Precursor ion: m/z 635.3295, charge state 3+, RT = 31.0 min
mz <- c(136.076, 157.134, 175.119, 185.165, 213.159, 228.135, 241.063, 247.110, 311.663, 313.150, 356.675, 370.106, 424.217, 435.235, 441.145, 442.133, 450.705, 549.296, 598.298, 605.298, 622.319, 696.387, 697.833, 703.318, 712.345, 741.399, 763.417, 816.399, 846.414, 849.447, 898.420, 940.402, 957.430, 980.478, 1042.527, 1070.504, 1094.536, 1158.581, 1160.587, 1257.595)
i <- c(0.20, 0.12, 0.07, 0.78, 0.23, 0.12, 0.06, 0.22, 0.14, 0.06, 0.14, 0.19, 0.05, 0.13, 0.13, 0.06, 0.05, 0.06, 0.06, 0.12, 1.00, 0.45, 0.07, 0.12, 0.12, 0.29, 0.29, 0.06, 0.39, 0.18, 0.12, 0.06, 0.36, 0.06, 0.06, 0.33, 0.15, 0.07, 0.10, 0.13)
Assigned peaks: 424.22 y3 +NYK | 622.32 y5 +PT | 311.66 y5(2+) | 849.45 y8 +GGI | 980.48 y9 +M | 1094.54 y10 +N | 1257.60 y11 +Y | 697.83 y12(2+) +H | 846.41 y15(2+) +PTV | 213.16 b2 +VL | 605.30 y5-17 | 185.17 a2 | 228.14 int(GGI) | 313.15 int(PTN) | 435.24 int(PTVH) | 598.30 int(PTVHY) | 712.35 int(PTVHYN) | 136.08 imm(Y)
Suggested sequence: VLPTVHYNMGGIPTNYK (99%)
PTMs: none | Explained intensity: 54% | Bonds covered: 8 of 16 | Species: Homo sapiens

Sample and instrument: organism=Homo sapiens. Cells lysed in 8 M urea, 50 mM NH4HCO3 and 5 mM IAA; sequential Lys-C/trypsin in-solution digestion; C18 Sep-Pak cleanup; 24 fractions; LC-MS/MS on Q Exactive; Mascot search against Swiss-Prot. Sample details: run type: fraction series; strain: Hep3B; material: cells; health: hepatocellular carcinoma; method: Q Exactive, data-dependent LC-MS/MS; fraction: fraction 14. Fragmentation was done with HCD.